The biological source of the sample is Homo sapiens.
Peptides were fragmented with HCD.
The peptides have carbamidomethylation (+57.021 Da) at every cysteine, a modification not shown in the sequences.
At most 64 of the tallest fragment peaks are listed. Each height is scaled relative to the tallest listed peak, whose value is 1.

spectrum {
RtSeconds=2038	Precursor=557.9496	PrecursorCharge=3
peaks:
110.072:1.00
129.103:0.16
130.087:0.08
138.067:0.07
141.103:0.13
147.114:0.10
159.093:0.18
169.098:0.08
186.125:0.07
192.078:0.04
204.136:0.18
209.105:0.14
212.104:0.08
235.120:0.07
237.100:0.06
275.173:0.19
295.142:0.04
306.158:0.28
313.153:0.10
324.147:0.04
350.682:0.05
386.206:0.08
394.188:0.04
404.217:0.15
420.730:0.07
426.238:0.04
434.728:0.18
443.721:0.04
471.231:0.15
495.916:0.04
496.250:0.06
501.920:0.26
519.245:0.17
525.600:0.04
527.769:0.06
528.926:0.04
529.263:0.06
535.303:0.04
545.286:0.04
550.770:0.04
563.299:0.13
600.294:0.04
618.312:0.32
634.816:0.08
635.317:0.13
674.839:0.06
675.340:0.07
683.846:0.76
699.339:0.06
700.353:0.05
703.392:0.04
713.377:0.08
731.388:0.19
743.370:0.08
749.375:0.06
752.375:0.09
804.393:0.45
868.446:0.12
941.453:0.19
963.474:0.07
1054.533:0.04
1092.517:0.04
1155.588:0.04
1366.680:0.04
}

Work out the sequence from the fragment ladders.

For the precursor at m/z 557.9496 in charge state 3+, the neutral mass is 1670.827 Da.

y ions: C-terminus first, starting mass water plus a proton (19.018):
y1 147.114: +128.096 = K
y2 204.136: +57.022 = G
y3 275.173: +71.037 = A
y4 404.217: +129.044 = E
y5 519.245: +115.028 = D
y6 618.312: +99.067 = V
y7 804.393: +186.081 = W
y8 941.453: +137.060 = H
y10 1155.588: +214.135 = a gap, perhaps L/I + T
y12 1366.680: +211.092 = a gap, perhaps N + P
Intact peptide (MH+) less the final y ion: 305.15 = a gap (residues unknown)

In the b series, reading runs from the N-terminus and begins at a proton (1.007):
b2 169.098: +168.091 = a gap, perhaps A + P
b3 306.158: +137.060 = H
b ion 731.388: +425.230 = a gap (residues unknown)
b ion 868.446: +137.058 = H
b ion 1054.533: +186.087 = W

Together the steps give [gap 168.091]H[gap 211.092][gap 214.135]HWVDEAGK, with each open stretch written as its mass.

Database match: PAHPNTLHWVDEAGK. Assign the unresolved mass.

PA weighs 168.090, for the gap of 168.091.
PN weighs 211.096, for the gap of 211.092.
TL weighs 214.132, for the gap of 214.135.
The peptide's calculated mass is 1670.817 Da.

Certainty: 99%
Identified fragments: y1 +K at 147.114, y2 +G at 204.136, y3 +A at 275.173, y4 +E at 404.217, y5 +D at 519.245, y6 +V at 618.312, y7 +W at 804.393, y8 +H at 941.453, y8++ at 471.231, y10 +TL at 1155.588, y11++ +N at 635.317, y12 +P at 1366.680, y12++ at 683.846, y13++ +H at 752.375, y13+++ at 501.920, y14+++ +A at 525.600, b2 +PA at 169.098, b3 +H at 306.158, b7 at 731.388, b8 +H at 868.446, b8++ at 434.728, b9 +W at 1054.533, b9++ at 527.769, b11++ +VD at 634.816, b12++ +E at 699.339, y1-H2O at 129.103, y1-NH3 at 130.087, y2-H2O at 186.125, y4-H2O at 386.206, y7-NH3++ at 394.188, y12-H2O++ at 674.839, y13-H2O++ at 743.370, b6-H2O at 600.294, b7-H2O at 713.377, a2 at 141.103, a7 at 703.392, internal AH at 209.105, internal PN at 212.104, internal HP at 235.120, internal PNT-H2O at 295.142, internal PNT at 313.153, internal HW at 324.147, internal PNTL at 426.238, internal PNTLH at 563.299, internal PNTLHW at 749.375, Imm-H at 110.072, Imm-W at 159.093, y12-H2O++ isotope at 675.340